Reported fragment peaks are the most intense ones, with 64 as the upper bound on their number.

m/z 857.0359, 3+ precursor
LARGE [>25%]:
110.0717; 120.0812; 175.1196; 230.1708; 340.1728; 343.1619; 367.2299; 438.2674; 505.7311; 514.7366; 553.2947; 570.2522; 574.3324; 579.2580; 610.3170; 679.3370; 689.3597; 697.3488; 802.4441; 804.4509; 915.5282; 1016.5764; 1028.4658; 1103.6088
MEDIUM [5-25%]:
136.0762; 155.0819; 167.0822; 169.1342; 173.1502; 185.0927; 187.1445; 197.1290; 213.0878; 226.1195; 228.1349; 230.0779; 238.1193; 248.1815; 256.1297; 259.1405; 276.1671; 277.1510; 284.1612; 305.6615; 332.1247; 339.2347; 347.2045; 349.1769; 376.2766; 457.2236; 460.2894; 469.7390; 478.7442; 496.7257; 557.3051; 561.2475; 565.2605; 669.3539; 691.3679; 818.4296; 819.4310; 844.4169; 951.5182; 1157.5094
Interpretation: [+229.1629]-HADGSFS[+79.9663]DEMS[+79.9663]TILDNLATR
Probability: 95%
Competing matches: none found
Calculated monoisotopic mass: 2568.0808 Da
Precursor mass error: +2.0 ppm
Matched intensity: 72%
Bond coverage: 15 of 19
From protein: Pro-glucagon (Gcg, P55095)
Residues: 146-165
Species: Mus musculus
Residues the ladder does not order: S7-S11
Ions assigned: immonium H (110.0717) | immonium F (120.0812) | y1 (175.1196) | internal-NL (228.1349) | internal-DN (230.0779) | cleaved tag (230.1708) | y2-NH3 (259.1405) | y2 (276.1671) | b3(2+) (277.1510) | b4(2+) (305.6615) | a1 (339.2347) | b5-H2O(2+) (340.1728) | internal-LDN (343.1619) | y3 (347.2045) | b5(2+) (349.1769) | b1 (367.2299) | b2 (438.2674) | b7-H3PO4(2+) (457.2236) | y4 (460.2894) | b8-H3PO4(2+) (514.7366) | b3 (553.2947) | y5-NH3 (557.3051) | y5 (574.3324) | b9-H3PO4(2+) (579.2580) | b4 (610.3170) | a5 (669.3539) | b5-H2O (679.3370) | y6 (689.3597) | b5 (697.3488) | y7 (802.4441) | b6 (844.4169) | y8 (915.5282) | y9 (1016.5764) | b8-H3PO4 (1028.4658) | b9-H3PO4 (1157.5094)

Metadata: The sample material stems from Mus musculus. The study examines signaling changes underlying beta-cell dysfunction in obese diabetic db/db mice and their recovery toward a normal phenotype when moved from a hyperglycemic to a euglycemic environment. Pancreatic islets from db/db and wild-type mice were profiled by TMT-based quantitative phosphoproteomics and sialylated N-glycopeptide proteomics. Sample details: strain: C57BL/6J; material: pancreatic islets.